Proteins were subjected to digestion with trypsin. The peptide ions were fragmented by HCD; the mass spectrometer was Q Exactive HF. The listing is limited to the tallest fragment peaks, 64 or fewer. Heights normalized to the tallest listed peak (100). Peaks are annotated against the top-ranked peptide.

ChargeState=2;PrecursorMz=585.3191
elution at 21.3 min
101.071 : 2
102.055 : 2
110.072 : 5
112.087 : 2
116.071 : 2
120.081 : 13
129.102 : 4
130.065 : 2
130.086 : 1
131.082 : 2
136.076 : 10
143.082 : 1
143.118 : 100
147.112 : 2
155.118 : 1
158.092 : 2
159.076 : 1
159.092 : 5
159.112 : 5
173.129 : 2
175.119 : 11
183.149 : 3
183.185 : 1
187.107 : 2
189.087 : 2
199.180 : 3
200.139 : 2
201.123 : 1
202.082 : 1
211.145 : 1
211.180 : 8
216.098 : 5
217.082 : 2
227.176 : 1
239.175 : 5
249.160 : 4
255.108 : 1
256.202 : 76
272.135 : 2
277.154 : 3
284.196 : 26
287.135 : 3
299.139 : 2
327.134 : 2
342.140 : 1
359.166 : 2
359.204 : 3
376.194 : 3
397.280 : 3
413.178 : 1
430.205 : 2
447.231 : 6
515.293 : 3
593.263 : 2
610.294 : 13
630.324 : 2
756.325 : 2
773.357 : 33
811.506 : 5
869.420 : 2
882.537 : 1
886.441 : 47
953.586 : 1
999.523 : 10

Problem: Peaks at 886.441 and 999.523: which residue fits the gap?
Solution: A gap of 113.082 fits leucine or isoleucine (L/I), residue mass 113.084.

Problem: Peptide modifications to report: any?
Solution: Yes. On the peptide: carbamidomethylation on the N-terminus.

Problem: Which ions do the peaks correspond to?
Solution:
| m/z | ion |
|---|---|
| 175.119 | y1 +R |
| 376.194 | y3 +SN |
| 447.231 | y4 +A |
| 610.294 | y5 +Y |
| 773.357 | y6 +Y |
| 886.441 | y7 +I |
| 999.523 | y8 +L |
| 284.196 | b2 +[+57.0215]-LL |
| 397.280 | b3 +I |
| 158.092 | y1-NH3 |
| 272.135 | y2-NH3 |
| 359.166 | y3-NH3 |
| 430.205 | y4-NH3 |
| 593.263 | y5-NH3 |
| 756.325 | y6-NH3 |
| 869.420 | y7-NH3 |
| 143.118 | a1 |
| 256.202 | a2 |
| 131.082 | internal AS-CO |
| 159.076 | internal AS |
| 199.180 | internal LI-CO |
| 202.082 | internal SN |
| 227.176 | internal LI |
| 249.160 | internal IY-CO |
| 277.154 | internal IY |
| 299.139 | internal YY-CO |
| 327.134 | internal YY |
| 112.087 | R-NH3 immonium |
| 136.076 | Y immonium |

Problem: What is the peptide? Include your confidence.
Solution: [+57.0215]-LLIYYASNR
Assignment confidence: 85%

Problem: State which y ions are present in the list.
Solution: y1, y3, y4, y5, y6, y7 and y8.